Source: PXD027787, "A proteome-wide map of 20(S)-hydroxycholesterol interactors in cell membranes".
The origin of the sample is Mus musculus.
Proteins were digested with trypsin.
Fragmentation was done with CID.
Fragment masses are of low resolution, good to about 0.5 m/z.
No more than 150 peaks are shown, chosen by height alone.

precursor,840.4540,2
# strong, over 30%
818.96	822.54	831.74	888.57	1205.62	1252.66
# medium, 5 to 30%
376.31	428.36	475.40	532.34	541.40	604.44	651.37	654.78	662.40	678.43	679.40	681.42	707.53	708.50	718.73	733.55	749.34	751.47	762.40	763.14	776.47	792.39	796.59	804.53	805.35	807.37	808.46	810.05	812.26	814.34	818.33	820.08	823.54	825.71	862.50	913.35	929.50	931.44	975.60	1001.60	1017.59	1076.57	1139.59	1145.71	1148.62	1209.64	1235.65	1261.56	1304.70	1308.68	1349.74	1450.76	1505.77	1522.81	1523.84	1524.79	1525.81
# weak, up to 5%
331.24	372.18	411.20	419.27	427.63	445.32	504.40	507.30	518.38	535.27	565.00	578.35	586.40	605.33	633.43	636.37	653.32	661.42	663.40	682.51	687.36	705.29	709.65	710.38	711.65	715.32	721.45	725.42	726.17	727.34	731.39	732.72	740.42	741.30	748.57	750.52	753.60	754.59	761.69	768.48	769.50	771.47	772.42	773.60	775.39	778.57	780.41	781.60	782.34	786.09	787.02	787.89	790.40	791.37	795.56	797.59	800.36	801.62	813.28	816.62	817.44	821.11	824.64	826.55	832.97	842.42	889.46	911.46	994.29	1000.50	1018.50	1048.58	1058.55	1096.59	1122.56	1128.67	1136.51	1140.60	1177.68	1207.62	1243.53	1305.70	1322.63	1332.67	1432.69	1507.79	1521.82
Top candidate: [TMT6plex]-TNSFYSFEVK[TMT6plex], probability 99%
Mods: a TMT 6/10/11-plex tag on the N-terminus and a TMT 6/10/11-plex tag on K10
Molecular formula: C73[13C]8H120N14[15N]2O22
Calculated mass: 1678.8972 Da
Mass error: -2.2 ppm
Matched intensity: 32%
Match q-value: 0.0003
Source protein: Probable glutathione peroxidase 8 (Gpx8, Q9D7B7)
Protein's organism: Mus musculus
Precursor neutral mass: 1678.893 Da
Peak labels: 376.31 -> y1, 475.40 -> y2, 604.44 -> y3, 751.47 -> y4, 1001.60 -> y6, 1148.62 -> y7, 1235.65 -> y8, 1349.74 -> y9, 331.24 -> b1, 445.32 -> b2, 532.34 -> b3, 679.40 -> b4, 929.50 -> b6, 1076.57 -> b7, 1205.62 -> b8, 1304.70 -> b9, 586.40 -> y3-H2O, 1332.67 -> y9-NH3, 428.36 -> b2-NH3, 661.42 -> b4-H2O, 662.40 -> b4-NH3, 911.46 -> b6-H2O, 1058.55 -> b7-H2O, 504.40 -> a3, 651.37 -> a4, 831.74 -> precursor-H2O^2+, 605.33 -> y3 isotope, 663.40 -> b4-NH3 isotope, 1305.70 -> b9 isotope